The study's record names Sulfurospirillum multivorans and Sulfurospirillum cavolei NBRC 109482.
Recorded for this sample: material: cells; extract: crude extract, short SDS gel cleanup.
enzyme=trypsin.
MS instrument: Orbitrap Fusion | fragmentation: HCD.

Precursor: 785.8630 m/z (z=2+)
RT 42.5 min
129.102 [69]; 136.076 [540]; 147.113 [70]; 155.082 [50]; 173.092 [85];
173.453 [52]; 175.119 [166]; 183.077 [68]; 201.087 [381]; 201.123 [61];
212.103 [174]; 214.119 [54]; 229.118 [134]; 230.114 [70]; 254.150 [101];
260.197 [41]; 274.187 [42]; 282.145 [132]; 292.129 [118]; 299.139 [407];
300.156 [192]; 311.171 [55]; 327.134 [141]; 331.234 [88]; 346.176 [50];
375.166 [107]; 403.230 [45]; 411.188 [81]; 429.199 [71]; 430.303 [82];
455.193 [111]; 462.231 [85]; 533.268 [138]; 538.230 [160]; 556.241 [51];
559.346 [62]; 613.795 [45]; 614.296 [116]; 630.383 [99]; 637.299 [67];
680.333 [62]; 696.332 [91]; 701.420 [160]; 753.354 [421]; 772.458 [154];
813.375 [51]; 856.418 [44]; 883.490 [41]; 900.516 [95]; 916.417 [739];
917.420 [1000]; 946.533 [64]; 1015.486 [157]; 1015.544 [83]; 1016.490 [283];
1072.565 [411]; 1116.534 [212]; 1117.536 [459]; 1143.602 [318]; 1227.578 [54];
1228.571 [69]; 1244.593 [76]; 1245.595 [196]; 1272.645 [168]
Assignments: y8 = 916.417, immonium Y = 136.076, y7 = 753.354, a2 = 299.139, y10 = 1116.534, internal-ASA-H2O = 212.103, y1 = 175.119, b4-H2O = 538.230, y9 = 1015.486, b2 = 327.134, y5 = 533.268, internal-GYA = 292.129, b3 = 455.193, y6 = 696.332, y4 = 462.231, y11 = 1244.593, internal-ASA = 230.114, b5-H2O = 637.299, b4 = 556.241, y11-H2O²⁺ = 613.795
Suggested sequence: YYQTVYGYASAER
Match confidence: 0.99
Other candidates: nothing close
Elemental formula: C72H99N17O23 | Monoisotopic mass: 1569.7100 Da | Mass error: +0.9 ppm | Explained intensity: 39% | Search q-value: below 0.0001 | Order not shown by the fragments: S10-E12